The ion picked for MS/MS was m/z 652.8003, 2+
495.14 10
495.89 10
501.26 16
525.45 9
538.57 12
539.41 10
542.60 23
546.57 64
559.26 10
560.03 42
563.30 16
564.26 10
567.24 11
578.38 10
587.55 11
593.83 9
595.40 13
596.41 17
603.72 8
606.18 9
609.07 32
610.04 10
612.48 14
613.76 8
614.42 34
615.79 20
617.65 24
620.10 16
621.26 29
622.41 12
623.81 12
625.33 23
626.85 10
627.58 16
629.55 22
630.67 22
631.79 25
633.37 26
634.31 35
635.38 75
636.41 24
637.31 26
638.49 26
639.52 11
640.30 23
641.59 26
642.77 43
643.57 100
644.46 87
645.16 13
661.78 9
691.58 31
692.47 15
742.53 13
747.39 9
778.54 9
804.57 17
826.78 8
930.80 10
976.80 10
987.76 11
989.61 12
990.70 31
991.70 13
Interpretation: DAQDAIQNMNGK
Confidence: near certain, 99%
Modifications: none | Calculated monoisotopic mass: 1303.5827 Da | Backbone bonds with an ion: 5 of 11 | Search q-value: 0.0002 | Precursor neutral mass: 1303.586 Da | Residues the ladder does not order: D1-A2, D4-A5, N8-K12
Interpreted peaks:
ion	m/z
y5	563.30
y6	691.58
y7	804.57
y9	990.70
y10^2	560.03
b5	501.26
b6	614.42
b7	742.53
b6-H2O	596.41
parent-H2O^2	643.57
y6 M+1	692.47
y9 M+1	991.70

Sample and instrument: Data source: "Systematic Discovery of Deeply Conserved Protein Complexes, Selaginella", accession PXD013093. Sample species: Selaginella moellendorffii. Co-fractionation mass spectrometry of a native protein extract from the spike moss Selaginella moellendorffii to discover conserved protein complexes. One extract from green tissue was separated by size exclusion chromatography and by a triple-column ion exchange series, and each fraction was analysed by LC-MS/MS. Experimental condition: run type: fraction series; material: green tissue; extract: native protein extract, size exclusion chromatography; fraction: SEC fraction 05. Protease for the digest: trypsin. Instrument = Orbitrap Fusion Lumos. Expect fragment mass errors of up to 0.5 m/z.